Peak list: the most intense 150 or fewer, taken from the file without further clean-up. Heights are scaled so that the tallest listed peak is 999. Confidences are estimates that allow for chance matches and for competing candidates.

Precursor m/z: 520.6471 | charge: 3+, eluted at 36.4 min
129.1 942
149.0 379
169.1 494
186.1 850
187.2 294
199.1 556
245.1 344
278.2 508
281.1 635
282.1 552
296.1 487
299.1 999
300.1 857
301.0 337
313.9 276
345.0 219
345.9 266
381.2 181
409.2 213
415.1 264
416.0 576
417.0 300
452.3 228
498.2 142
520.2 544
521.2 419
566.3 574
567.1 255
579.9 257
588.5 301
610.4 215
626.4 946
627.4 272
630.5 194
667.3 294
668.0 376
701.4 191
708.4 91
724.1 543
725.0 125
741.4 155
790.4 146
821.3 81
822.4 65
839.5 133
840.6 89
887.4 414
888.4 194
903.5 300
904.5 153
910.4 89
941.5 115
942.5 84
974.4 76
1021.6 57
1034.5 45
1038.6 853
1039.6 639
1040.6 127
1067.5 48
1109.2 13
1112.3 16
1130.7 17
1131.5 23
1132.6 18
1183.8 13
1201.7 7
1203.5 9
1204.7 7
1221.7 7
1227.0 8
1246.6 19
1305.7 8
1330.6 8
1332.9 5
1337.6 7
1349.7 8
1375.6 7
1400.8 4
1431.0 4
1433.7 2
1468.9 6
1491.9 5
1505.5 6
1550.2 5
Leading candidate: ILSAHPTVDPLRLK
Estimated confidence: near certain
Next best: none
Theoretical neutral mass: 1558.9195 Da | Cleavages seen: 9 of 13 | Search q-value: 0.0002 | Observed mass: 1558.919 Da
Labelled peaks: 416.0 is y3, 626.4 is y5, 741.4 is y6, 281.1 is y7 3+, 941.5 is y8, 1038.6 is y9, 588.5 is y10 2+, 667.3 is y12 2+, 724.1 is y13 2+, 129.1 is y1-H2O, 1021.6 is y9-NH3, 296.1 is b3-H2O, 199.1 is a2, 313.9 is y5 2+ or b3, 627.4 is y5 isotope, 942.5 is y8 isotope, 1039.6 is y9 isotope

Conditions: Sampled organism(s): Xenopus laevis. The sample: material: egg extract; extract: biotinylated H3.3 N-terminal tail peptide pull-down, streptavidin beads. The digestion used trypsin. For these measurements the instrument was Orbitrap Fusion and fragmentation was done by HCD. Fragment m/z values are accurate only to about 0.5.